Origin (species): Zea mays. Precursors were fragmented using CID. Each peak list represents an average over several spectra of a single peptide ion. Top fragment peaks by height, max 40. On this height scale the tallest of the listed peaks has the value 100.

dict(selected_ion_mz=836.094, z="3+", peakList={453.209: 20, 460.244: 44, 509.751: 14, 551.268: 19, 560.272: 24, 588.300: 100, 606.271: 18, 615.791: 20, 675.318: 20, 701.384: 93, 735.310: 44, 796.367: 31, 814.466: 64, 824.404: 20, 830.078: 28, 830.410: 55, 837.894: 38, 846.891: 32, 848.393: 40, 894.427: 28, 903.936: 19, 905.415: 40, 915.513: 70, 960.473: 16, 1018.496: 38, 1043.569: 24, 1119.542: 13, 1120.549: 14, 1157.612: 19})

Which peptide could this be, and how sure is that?
HAGGPWELGLTETNQTLIQN[+0.9840]GLR
ID confidence: 0.98
Not ruled out: n/a

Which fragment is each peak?
460.24: y4
588.30: y5
701.38: y6
814.47: y7
915.51: y8
1043.57: y9
1157.61: y10
606.27: b6
735.31: b7
848.39: b8
905.42: b9
453.21: b9(2+)
1018.50: b10
509.75: b10(2+)
1119.54: b11
560.27: b11(2+)
675.32: b13(2+)
796.37: b15(2+)
846.89: b16(2+)
551.27: b11-18(2+)
615.79: b12-18(2+)
894.43: b17-18(2+)
830.08: parent-18(3+)
830.41: parent-17(3+)
1120.55: b11 13C

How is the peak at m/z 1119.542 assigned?
The ion b11 gives the peak at m/z 1119.542; it corresponds to the first 11 residues (HAGGPWELGLT), charge 1+.

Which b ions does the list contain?
b6, b7, b8, b9, b10, b11, b13, b15 and b16.

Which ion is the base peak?
The identity of the m/z 588.300 peak is y5: the last 5 residues (QNGLR), charge 1+.